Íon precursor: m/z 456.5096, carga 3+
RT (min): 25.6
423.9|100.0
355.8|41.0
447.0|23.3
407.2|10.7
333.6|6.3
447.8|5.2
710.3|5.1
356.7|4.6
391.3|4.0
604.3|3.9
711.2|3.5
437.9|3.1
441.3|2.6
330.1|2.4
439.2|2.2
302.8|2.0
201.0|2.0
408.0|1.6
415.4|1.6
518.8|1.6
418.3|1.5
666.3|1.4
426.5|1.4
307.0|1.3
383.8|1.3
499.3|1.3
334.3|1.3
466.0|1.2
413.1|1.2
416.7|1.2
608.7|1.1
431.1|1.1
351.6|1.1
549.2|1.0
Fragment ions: 423.9 prec-H3PO4^3; 333.6 y5^2; 391.3 b7-H2O^2; 604.3 b6-H3PO4; 441.3 y3; 302.8 b6-H3PO4^2
Best hit: KAAS(ph)PS(ph)PQS(ph)VR, 95%
PTMs: phosphorylation on S4, phosphorylation on S6 and phosphorylation on S9
Elemental formula: C47H85N16O25P3
Monoisotopic mass: 1366.5085 Da
Bonds covered: 2 of 10
Protein match: Serine/arginine repetitive matrix protein 1 (Srrm1, E9QKA4)
Species: Mus musculus
Measured neutral mass: 1366.507 Da
Residues the ladder does not order: K1-S6, P7-Q8, S9-R11

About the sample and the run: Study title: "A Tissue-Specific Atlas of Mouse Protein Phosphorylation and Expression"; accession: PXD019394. The specimen is from Mus musculus. Sample conditions: run type: fraction series; material: testis; extract: phosphopeptides, SCX-IMAC enrichment; fraction: 5. Proteins were cut into peptides with trypsin. For these measurements the instrument was LTQ Orbitrap and fragmentation was done by CID. Fragment tolerance: 0.5 m/z.